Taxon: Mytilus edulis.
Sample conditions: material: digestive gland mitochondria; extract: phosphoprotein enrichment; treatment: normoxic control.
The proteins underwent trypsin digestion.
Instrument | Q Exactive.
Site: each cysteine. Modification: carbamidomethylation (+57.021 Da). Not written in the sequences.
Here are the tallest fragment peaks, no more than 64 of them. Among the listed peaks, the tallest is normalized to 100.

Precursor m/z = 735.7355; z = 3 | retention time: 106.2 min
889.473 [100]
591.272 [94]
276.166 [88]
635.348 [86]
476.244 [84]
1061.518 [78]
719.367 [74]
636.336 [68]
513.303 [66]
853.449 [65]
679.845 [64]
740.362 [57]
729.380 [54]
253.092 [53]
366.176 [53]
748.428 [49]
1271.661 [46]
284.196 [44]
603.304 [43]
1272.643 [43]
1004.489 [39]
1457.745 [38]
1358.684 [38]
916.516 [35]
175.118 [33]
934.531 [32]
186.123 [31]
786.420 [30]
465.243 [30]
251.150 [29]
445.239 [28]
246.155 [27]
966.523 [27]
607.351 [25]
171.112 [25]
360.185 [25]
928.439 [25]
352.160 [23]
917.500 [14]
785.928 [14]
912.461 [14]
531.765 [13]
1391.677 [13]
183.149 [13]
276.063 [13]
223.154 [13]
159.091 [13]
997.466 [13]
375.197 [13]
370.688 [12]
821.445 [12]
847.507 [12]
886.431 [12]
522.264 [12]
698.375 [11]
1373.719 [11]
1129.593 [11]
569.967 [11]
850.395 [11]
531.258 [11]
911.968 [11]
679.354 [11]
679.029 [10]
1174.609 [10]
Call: IGLVDHIVSPLGDGLKDAETR
Match probability: 99%
Chemical formula: C96H161N27O32
Calculated monoisotopic mass: 2204.1801 Da
Precursor error: +2.1 ppm
Matched intensity: 72%
Cleavages seen: 17 of 20
From protein: enoyl-CoA hydratase (MEDL_21747, A0A8S3RDS9)
Protein positions: 214-234
Organism: Mytilus edulis
Neutral mass: 2204.185 Da
Residues whose order the peaks leave open: I1-G2, D5-H6, A18-E19
Assigned peaks: 171.11 b2 | 175.12 y1 | 223.15 int. HI-CO | 251.15 int. HI | 253.09 int. DH | 276.17 y2 | 284.20 b3 | 352.16 int. VDH | 360.19 y6^2+ | 366.18 int. DHI | 445.24 y8^2+ | 465.24 int. LVDH | 476.24 y4 | 522.26 y10-H2O^2+ | 531.26 y10^2+ | 531.77 y10^2+ isotope | 591.27 y5 | 607.35 a6 | 635.35 b6 | 636.34 y12^2+ | 679.03 y19^3+ | 679.85 y13^2+ | 719.37 y6 | 729.38 y14^2+ | 748.43 b7 | 785.93 y15^2+ | 847.51 b8 | 889.47 y8 | 911.97 y17^2+ | 912.46 y17^2+ isotope | 916.52 b9-H2O | 934.53 b9 | 1004.49 y9 | 1061.52 y10 | 1174.61 y11 | 1271.66 y12 | 1358.68 y13 | 1373.72 b14 | 1457.75 y14